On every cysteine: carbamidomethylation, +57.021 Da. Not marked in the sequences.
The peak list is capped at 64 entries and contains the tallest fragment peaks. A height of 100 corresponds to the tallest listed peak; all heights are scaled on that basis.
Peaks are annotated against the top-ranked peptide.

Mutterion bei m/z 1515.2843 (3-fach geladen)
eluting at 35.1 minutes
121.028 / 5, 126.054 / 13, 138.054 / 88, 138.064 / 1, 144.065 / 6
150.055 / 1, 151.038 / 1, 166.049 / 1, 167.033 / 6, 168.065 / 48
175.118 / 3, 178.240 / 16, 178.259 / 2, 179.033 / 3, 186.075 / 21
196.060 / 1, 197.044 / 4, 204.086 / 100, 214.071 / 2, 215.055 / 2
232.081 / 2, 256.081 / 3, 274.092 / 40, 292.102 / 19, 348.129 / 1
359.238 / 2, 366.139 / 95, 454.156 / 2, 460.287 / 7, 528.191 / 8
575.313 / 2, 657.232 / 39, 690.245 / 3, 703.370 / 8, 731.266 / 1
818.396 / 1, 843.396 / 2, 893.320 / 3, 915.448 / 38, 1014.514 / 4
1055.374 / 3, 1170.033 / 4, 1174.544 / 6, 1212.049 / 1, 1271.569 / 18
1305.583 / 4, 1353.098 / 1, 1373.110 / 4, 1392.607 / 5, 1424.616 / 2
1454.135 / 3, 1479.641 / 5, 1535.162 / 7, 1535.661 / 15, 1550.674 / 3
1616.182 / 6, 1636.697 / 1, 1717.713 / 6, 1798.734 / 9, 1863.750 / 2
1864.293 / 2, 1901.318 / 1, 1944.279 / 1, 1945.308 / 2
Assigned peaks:
oxonium HexNAc fragment	138.054
oxonium HexNAc fragment	144.065
oxonium HexNAc-2H2O	168.065
y1+	175.118
oxonium HexNAc-H2O	186.075
oxonium HexNAc	204.086
oxonium NeuAc-H2O	274.092
oxonium NeuAc	292.102
y3+	359.238
oxonium HexHexNAc	366.139
y4+	460.287
oxonium Hex2HexNAc	528.191
y5+	575.313
oxonium HexHexNAcNeuAc	657.232
y6+	703.370
y7+	818.396
b8-NH3+	843.396
y8+	915.448
y9+	1014.514
Y0++	1170.033
y10+	1174.544
Y1++	1271.569
y11+	1305.583
Y2++	1373.110
y12+	1392.607
b13+	1424.616
Y3++	1454.135
y13+	1479.641
Y4++	1535.162
Y4++ isotope	1535.661
y14+	1550.674
Y5++	1616.182
b15+	1636.697
Candidate: GLTFQQN(HexNAc4Hex5NeuAc2)ASSMCVPDQDTAIR
Reliability: 90%
Other candidates: n/a
Modified residues: an N-glycan of composition HexNAc4Hex5NeuAc2 on N7 | Molecular formula: C180H291N35O96S2 | Precursor mass error: -2.1 ppm | Share of listed intensity explained: 86% | Bond coverage: 13 of 20 | Order not shown by the fragments: G1-N7, A19-I20

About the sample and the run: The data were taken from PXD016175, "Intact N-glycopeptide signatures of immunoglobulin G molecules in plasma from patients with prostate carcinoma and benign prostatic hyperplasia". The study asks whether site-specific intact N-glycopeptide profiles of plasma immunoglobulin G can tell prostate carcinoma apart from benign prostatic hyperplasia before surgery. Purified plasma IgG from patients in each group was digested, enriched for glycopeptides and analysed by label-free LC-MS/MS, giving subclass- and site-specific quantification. Sample conditions: organism: Homo sapiens; material: blood plasma, purified IgG; clinical group: prostate carcinoma; extract: HILIC N-glycopeptide enrichment. Proteins were cut into peptides with trypsin. Data were collected with HCD fragmentation on Orbitrap Fusion Lumos.